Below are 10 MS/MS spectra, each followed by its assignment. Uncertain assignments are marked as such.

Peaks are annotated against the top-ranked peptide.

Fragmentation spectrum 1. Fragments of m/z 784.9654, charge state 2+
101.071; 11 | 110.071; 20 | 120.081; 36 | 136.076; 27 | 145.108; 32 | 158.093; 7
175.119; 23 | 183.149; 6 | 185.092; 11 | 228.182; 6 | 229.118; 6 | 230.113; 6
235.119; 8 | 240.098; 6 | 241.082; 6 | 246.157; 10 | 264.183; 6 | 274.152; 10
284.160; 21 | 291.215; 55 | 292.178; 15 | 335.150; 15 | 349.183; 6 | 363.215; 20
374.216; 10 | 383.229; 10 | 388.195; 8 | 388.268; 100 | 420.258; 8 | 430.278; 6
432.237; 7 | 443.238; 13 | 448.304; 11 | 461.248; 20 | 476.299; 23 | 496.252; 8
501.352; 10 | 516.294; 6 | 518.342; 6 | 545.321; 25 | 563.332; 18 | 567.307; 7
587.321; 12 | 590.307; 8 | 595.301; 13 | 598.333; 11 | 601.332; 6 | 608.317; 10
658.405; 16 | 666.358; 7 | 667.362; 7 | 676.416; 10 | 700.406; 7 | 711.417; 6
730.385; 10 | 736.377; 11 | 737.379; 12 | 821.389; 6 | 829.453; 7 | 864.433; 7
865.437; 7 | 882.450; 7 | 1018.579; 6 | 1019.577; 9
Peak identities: y1 = 291.215; y2 = 388.268; y3 = 501.352; b1 = 292.178; b2 = 363.215; b3 = 476.299; b4 = 563.332; b5 = 676.416; b4-H2O = 545.321; b5-H2O = 658.405; a1 = 264.183; a3 = 448.304; internal-TQ = 230.113; Imm-Q = 101.071; Imm-F = 120.081; Imm-Y = 136.076; tag ion = 145.108
Likeliest peptide: [iTRAQ4plex]-FALSLYTQLPK[iTRAQ4plex]
Estimated probability: 0.99
Backbone bonds with an ion: 8 of 10
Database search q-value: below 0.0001
Protein match: Serine (or cysteine) peptidase inhibitor, clade A (alpha-1 antiproteinase, antitrypsin), member 16 (Serpina16, D3Z660)
Taxon: Mus musculus
Order not shown by the fragments: Y6-Q8

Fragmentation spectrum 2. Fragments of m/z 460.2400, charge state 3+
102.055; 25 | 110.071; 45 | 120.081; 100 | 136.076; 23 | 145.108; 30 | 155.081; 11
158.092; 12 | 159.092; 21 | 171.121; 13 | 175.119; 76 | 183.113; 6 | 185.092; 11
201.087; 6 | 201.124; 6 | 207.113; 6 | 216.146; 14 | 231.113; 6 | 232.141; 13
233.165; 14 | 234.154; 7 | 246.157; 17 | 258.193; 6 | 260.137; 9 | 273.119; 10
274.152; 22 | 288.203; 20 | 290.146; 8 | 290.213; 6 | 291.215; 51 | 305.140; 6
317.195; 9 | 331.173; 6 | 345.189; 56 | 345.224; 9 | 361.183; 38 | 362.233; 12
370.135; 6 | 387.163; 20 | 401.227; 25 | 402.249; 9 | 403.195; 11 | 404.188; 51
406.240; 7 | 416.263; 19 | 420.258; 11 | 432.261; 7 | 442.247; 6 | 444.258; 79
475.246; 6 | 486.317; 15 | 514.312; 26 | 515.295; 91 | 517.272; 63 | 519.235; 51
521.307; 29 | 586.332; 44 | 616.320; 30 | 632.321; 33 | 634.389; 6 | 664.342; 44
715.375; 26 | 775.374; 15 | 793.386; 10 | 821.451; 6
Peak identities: y1 = 175.119; y2 = 290.146; y3 = 404.188; y4 = 517.272; y5 = 664.342; y6 = 793.386; b1 = 216.146; b2 = 345.189; b3 = 444.258; b4 = 515.295; b5 = 586.332; b6 = 715.375; y1-NH3 = 158.092; y2-NH3 = 273.119; y3-NH3 = 387.163; y6-H2O = 775.374; a2 = 317.195; a3 = 416.263; internal-AE = 201.087; Imm-E = 102.055; Imm-F = 120.081; tag ion = 145.108
Likeliest peptide: [iTRAQ4plex]-AEVAAEFLNDR
Estimated probability: 0.99
Backbone bonds with an ion: 10 of 10
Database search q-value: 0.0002
Protein match: NEDD8-activating enzyme E1 catalytic subunit (Uba3, Q8C878)
Taxon: Mus musculus
Order not shown by the fragments: none

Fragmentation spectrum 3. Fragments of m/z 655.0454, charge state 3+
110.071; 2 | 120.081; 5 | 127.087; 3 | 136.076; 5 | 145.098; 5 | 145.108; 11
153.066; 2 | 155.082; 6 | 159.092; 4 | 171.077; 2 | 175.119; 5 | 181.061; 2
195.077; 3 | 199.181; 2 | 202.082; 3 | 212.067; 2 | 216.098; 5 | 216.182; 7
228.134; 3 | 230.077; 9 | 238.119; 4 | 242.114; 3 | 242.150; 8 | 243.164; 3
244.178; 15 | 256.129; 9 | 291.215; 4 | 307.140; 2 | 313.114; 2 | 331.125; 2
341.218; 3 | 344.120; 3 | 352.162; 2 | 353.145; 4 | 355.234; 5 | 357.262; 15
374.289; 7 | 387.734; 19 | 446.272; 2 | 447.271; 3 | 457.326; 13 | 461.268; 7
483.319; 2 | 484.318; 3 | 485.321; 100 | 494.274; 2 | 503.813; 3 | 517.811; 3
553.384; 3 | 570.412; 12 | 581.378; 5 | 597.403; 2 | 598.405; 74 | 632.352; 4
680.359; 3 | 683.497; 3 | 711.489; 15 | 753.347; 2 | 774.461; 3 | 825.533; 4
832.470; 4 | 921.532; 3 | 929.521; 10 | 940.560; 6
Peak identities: y1 = 175.119; y4 = 446.272; y5 = 632.352; y7 = 832.470; y8 = 929.521; b4 = 774.461; b4++ = 387.734; b5 = 921.532; b5++ = 461.268; b6++ = 517.811; Imm-F = 120.081; Imm-W = 159.092; tag ion = 145.108
Likeliest peptide: [iTRAQ4plex]-ELK[iTRAQ4plex]DFLPSLWASIR
Estimated probability: 0.90
Backbone bonds with an ion: 7 of 13
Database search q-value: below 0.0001
Protein match: MMS19 nucleotide excision repair protein homolog (Mms19, Q9D071)
Taxon: Mus musculus
Order not shown by the fragments: E1-D4, S8-L9, A11-I13

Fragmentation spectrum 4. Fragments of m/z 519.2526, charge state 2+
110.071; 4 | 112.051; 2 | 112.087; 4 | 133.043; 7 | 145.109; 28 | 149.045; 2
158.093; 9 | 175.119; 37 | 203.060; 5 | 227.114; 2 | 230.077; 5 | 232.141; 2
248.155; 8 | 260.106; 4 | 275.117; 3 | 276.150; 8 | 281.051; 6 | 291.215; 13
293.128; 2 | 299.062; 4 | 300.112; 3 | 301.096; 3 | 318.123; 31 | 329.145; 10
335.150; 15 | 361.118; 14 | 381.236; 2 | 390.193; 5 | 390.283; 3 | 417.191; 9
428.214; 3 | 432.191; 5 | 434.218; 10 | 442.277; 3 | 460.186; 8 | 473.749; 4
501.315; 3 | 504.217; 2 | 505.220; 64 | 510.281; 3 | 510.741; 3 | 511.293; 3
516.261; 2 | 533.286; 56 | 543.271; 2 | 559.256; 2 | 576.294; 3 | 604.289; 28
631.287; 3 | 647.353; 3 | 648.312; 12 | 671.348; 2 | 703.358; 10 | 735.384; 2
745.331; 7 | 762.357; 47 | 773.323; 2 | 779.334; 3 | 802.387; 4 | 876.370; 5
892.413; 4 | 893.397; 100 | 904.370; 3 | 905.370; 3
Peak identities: y1 = 175.119; y2 = 335.150; y3 = 434.218; y4 = 533.286; y5 = 648.312; y6 = 762.357; b1 = 276.150; b2 = 390.193; b3 = 505.220; b4 = 604.289; b5 = 703.358; y1-NH3 = 158.093; y2-NH3 = 318.123; y3-NH3 = 417.191; y4-NH3 = 516.261; y5-NH3 = 631.287; y6-NH3 = 745.331; a1 = 248.155; a4 = 576.294; p-NH3++ = 510.741; internal-ND = 230.077; internal-VC[Carbamidomethyl] = 260.106; internal-NDV = 329.145; internal-NDVV = 428.214; Imm-R-NH3 = 112.087; Imm-C(cam) = 133.043; tag ion = 145.109
Likeliest peptide: [iTRAQ4plex]-MNDVVC[Carbamidomethyl]R
Estimated probability: 0.99
Backbone bonds with an ion: 6 of 6
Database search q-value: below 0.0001
Protein match: Disintegrin and metalloproteinase domain-containing protein 5 (Adam5, Q3TTE0)
Taxon: Mus musculus
Order not shown by the fragments: none

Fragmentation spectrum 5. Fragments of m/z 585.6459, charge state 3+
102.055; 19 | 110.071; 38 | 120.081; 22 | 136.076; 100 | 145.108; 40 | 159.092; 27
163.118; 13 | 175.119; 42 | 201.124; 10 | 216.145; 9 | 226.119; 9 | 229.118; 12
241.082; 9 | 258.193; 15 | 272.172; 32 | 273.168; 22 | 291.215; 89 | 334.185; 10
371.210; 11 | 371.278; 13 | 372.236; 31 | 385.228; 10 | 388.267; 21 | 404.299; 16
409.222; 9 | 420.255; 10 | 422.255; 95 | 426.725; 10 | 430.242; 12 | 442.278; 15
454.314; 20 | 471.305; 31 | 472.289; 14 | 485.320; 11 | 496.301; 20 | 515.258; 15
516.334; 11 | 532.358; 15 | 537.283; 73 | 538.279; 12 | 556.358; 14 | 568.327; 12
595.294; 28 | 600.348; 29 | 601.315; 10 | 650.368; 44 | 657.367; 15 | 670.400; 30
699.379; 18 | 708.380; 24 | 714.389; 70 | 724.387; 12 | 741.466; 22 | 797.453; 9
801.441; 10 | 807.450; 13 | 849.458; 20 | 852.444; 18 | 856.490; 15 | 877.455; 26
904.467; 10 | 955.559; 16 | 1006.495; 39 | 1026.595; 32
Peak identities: y1 = 175.119; y2 = 272.172; y4 = 538.279; y5 = 595.294; y6 = 708.380; y7 = 807.450; b1 = 258.193; b2 = 371.278; b3 = 485.320; b4 = 556.358; b5 = 670.400; b6 = 801.441; Imm-E = 102.055; Imm-H = 110.071; tag ion = 145.108
Likeliest peptide: [iTRAQ4plex]-LINANMM[Oxidation]VLGHEPR
Estimated probability: 0.70
Also possible: [iTRAQ4plex]-LINANM[Oxidation]MVLGHEPR, 0.30
Protein match: 26S proteasome non-ATPase regulatory subunit 14 (Psmd14, O35593)
Taxon: Mus musculus

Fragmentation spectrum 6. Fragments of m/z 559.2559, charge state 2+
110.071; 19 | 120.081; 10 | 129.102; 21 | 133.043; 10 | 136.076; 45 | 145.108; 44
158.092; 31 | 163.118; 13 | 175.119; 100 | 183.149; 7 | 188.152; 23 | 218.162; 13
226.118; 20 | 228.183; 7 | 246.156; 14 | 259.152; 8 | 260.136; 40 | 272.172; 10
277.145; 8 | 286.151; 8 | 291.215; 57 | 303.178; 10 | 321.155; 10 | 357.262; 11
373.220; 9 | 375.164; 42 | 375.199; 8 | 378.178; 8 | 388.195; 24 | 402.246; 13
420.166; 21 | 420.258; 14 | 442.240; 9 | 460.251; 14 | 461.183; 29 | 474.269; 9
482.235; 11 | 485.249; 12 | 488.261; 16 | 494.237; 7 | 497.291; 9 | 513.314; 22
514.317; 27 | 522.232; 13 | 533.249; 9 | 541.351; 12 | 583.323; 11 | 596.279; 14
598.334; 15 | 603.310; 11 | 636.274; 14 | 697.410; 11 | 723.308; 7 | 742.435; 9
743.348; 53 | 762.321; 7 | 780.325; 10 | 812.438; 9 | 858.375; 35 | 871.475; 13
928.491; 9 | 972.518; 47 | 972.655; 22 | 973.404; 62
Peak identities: y1 = 175.119; y4 = 482.235; y5 = 596.279; y6 = 743.348; y7 = 858.375; b1 = 260.136; b2 = 375.164; b3 = 522.232; b4 = 636.274; b5 = 723.308; b6 = 780.325; y1-NH3 = 158.092; y2-NH3 = 321.155; y3-NH3 = 378.178; b6-H2O = 762.321; a3 = 494.237; Imm-F = 120.081; Imm-Y = 136.076; tag ion = 145.108
Likeliest peptide: [iTRAQ4plex]-DDFNSGYR
Estimated probability: 0.99
Backbone bonds with an ion: 7 of 7
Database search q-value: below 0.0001
Protein match: Eukaryotic translation initiation factor 4H (Eif4h, Q9WUK2)
Taxon: Mus musculus
Order not shown by the fragments: none

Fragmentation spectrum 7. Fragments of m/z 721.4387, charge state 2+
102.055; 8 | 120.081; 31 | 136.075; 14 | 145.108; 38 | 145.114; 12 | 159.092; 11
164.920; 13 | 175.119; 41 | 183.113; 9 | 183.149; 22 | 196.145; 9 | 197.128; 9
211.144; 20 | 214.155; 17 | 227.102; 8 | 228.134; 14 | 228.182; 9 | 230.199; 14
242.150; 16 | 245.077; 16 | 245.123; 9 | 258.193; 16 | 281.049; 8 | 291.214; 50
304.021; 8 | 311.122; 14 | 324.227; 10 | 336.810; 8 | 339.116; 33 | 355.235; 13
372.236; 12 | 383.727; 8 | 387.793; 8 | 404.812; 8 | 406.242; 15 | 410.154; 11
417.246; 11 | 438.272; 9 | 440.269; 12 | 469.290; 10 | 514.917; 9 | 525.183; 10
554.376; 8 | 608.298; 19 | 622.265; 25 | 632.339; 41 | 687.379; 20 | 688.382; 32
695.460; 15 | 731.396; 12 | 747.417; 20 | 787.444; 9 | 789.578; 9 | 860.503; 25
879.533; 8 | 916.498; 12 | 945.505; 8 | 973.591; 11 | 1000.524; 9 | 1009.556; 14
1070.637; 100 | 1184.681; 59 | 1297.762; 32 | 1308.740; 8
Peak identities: y1 = 175.119; y6 = 747.417; y7 = 860.503; y8 = 973.591; y9 = 1070.637; y10 = 1184.681; b1 = 258.193; b2 = 372.236; b3 = 469.290; b5 = 695.460; y2-NH3 = 245.123; a1 = 230.199; internal-PLL = 324.227; internal-LIQ = 355.235; internal-NPLL = 438.272; tag ion = 145.108
Likeliest peptide: [iTRAQ4plex]-LNPLLIQMLSR
Estimated probability: 0.99
Backbone bonds with an ion: 6 of 10
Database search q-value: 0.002
Protein match: DNA polymerase subunit gamma-1 (Polg, P54099)
Taxon: Mus musculus
Order not shown by the fragments: I6-S10

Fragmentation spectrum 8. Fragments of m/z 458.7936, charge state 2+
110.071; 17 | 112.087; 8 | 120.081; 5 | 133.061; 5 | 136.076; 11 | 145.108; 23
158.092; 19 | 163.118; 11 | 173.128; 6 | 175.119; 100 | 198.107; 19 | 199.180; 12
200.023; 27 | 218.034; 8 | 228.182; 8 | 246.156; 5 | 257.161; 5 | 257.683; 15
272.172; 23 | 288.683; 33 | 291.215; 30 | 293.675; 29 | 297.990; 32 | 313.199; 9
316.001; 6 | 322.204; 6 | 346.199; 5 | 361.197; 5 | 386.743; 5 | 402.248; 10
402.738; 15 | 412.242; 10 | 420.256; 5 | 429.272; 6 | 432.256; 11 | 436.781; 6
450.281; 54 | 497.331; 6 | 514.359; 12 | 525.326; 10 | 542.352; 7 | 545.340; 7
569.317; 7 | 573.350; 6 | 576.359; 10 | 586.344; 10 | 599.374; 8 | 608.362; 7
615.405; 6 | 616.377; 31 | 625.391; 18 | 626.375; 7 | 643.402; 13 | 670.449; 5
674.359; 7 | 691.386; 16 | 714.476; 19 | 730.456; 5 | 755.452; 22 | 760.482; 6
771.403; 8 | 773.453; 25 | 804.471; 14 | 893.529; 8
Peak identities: y1 = 175.119; y5 = 545.340; y6 = 616.377; b3 = 429.272; b4 = 542.352; b5 = 643.402; b5++ = 322.204; y1-NH3 = 158.092; y2-NH3 = 257.161; b3-NH3 = 412.242; b4-NH3 = 525.326; b5-H2O = 625.391; b5-NH3 = 626.375; b5-H2O++ = 313.199; a4 = 514.359; a5 = 615.405; p-NH3++ = 450.281; Imm-R-NH3 = 112.087; tag ion = 145.108
Likeliest peptide: [iTRAQ4plex]-RAGITVR
Estimated probability: 0.99
Backbone bonds with an ion: 6 of 6
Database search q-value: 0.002
Order not shown by the fragments: none

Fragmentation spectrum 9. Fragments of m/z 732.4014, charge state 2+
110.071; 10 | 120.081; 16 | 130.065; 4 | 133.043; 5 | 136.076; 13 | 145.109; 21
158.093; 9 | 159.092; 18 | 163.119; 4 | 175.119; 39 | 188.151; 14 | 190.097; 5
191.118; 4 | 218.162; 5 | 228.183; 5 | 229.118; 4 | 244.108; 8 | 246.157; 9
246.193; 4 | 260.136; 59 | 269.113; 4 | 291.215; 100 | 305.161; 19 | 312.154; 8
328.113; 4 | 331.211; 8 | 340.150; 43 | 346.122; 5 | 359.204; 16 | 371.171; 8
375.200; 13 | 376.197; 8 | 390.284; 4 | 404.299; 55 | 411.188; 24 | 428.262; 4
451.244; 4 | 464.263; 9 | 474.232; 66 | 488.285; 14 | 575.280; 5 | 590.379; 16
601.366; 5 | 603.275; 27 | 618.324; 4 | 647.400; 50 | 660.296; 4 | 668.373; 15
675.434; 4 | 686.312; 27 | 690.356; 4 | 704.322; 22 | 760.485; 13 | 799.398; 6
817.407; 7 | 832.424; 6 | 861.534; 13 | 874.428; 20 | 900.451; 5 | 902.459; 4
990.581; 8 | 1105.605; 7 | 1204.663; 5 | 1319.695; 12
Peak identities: y1 = 291.215; y2 = 404.299; y3 = 590.379; y4 = 647.400; y5 = 760.485; y6 = 861.534; y7 = 990.581; y8 = 1105.605; y9 = 1204.663; b1 = 260.136; b2 = 359.204; b3 = 474.232; b4 = 603.275; b5 = 704.322; b6 = 817.407; b7 = 874.428; b5-H2O = 686.312; b6-H2O = 799.398; a2 = 331.211; a4 = 575.280; internal-GW = 244.108; internal-DET-H2O = 328.113; internal-DET = 346.122; Imm-W = 159.092; tag ion = 145.109
Likeliest peptide: [iTRAQ4plex]-DVDETIGWIK[iTRAQ4plex]
Estimated probability: 0.99
Backbone bonds with an ion: 9 of 9
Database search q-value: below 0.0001
Protein match: Spectrin alpha chain, non-erythrocytic 1 (Sptan1, P16546)
Taxon: Mus musculus
Order not shown by the fragments: none

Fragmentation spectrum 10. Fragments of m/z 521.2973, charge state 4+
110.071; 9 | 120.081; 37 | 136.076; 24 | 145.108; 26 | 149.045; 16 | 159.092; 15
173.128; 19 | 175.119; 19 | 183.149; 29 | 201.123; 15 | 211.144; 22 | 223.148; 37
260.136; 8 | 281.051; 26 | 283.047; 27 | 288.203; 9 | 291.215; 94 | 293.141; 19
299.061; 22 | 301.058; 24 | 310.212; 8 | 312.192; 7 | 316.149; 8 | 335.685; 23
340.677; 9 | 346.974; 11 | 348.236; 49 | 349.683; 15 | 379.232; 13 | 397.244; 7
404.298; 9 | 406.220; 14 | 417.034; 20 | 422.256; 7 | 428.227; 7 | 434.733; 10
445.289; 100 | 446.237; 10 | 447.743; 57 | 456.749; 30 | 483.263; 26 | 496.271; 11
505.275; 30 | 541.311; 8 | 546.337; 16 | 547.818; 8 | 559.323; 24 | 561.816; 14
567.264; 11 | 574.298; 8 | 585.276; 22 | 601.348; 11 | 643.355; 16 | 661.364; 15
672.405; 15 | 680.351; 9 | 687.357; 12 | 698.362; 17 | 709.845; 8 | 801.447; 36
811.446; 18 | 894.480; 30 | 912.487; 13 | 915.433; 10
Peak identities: y1 = 291.215; y2 = 348.236; y3 = 445.289; y3++ = 223.148; y4 = 546.337; y5 = 661.364; b4 = 585.276; b4++ = 293.141; b5 = 698.362; b5++ = 349.683; b6 = 811.446; b7 = 912.487; b7++ = 456.749; b8++ = 505.275; b9++ = 561.816; y5-H2O = 643.355; b4-H2O = 567.264; b5-H2O = 680.351; b5-H2O++ = 340.677; b7-H2O = 894.480; b7-H2O++ = 447.743; b8-H2O++ = 496.271; internal-SI-CO = 173.128; internal-PL-CO = 183.149; internal-SI = 201.123; internal-PL = 211.144; internal-PLV = 310.212; internal-LTP = 312.192; internal-SLD = 316.149; internal-PLVS = 397.244; Imm-H = 110.071; tag ion = 145.108
Likeliest peptide: [iTRAQ4plex]-ESHSILTPLVSLDTPGK[iTRAQ4plex]
Estimated probability: 0.99
Backbone bonds with an ion: 11 of 16
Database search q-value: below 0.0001
Protein match: Glyoxalase domain-containing protein 4 (Glod4, Q9CPV4)
Taxon: Mus musculus
Order not shown by the fragments: E1-S4, V10-L12

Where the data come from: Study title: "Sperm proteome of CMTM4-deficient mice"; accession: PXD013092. Species of origin: Mus musculus. Digestion: trypsin. Note that the instrument was Q Exactive.